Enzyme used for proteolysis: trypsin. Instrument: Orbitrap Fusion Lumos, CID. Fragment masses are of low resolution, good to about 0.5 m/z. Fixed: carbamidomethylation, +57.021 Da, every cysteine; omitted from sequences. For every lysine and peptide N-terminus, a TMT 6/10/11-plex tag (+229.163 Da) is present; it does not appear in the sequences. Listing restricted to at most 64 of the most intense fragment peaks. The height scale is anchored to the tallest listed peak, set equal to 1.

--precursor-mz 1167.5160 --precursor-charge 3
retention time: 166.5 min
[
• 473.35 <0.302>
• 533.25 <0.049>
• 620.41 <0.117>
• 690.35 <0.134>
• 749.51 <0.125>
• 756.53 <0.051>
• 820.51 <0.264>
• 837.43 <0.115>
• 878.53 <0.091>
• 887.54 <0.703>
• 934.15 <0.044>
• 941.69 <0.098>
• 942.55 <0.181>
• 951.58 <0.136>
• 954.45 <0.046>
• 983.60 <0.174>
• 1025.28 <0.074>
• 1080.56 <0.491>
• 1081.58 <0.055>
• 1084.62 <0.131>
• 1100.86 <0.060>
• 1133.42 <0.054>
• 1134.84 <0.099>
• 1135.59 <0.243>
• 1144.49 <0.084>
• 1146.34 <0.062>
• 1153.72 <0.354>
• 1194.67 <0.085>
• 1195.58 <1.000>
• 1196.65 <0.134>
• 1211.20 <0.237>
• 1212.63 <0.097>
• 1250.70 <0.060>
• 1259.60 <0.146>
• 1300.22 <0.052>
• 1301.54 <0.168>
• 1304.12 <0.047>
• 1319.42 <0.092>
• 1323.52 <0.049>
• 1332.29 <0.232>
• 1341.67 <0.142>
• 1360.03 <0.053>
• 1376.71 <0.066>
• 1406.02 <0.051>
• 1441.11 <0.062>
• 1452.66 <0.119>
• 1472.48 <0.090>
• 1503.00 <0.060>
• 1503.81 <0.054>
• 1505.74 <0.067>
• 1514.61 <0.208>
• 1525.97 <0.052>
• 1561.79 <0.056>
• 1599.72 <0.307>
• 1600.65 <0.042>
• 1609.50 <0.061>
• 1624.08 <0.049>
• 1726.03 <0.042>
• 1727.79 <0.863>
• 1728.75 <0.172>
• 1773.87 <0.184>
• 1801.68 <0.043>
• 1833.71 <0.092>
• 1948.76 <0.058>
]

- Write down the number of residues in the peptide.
  Peptide length = 25 residues.

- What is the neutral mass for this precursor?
  By the relation M = (m/z − 1.00728) × 3, M is 3499.526 Da.

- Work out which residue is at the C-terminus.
  Lysine [K].

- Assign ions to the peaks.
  {"473.35": "y2", "620.41": "y3", "749.51": "y4", "820.51": "y5", "983.60": "y6", "1084.62": "y7", "1212.63": "y8", "1341.67": "y9", "1561.79": "y11", "1773.87": "y13", "887.54": "y13^2", "951.58": "y14^2", "1025.28": "y15^2", "1153.72": "y17^2", "1211.20": "y18^2", "1304.12": "y19^2", "690.35": "b4", "837.43": "b5", "1195.58": "b8", "1452.66": "b10", "1599.72": "b11", "1727.79": "b12", "1259.60": "b19^2", "1376.71": "b21^2", "1441.11": "b22^2", "1514.61": "b23^2", "1194.67": "y8-H2O", "878.53": "y13-H2O^2", "942.55": "y14-H2O^2", "1250.70": "b19-H2O^2", "1332.29": "b20-H2O^2", "1505.74": "b23-H2O^2", "1080.56": "b7 or b16^2", "1144.49": "y17-H2O^2 or b17^2", "1196.65": "b8+i", "1600.65": "b11+i", "1728.75": "b12+i"}

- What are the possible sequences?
  1. GCQDFGWDPCFQPDGYEQTYAEM(ox)PK, 99%

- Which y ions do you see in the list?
  y2, y3, y4, y5, y6, y7, y8, y9, y11, y13, y14, y15, y17, y18 and y19.

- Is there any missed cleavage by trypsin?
  No, none.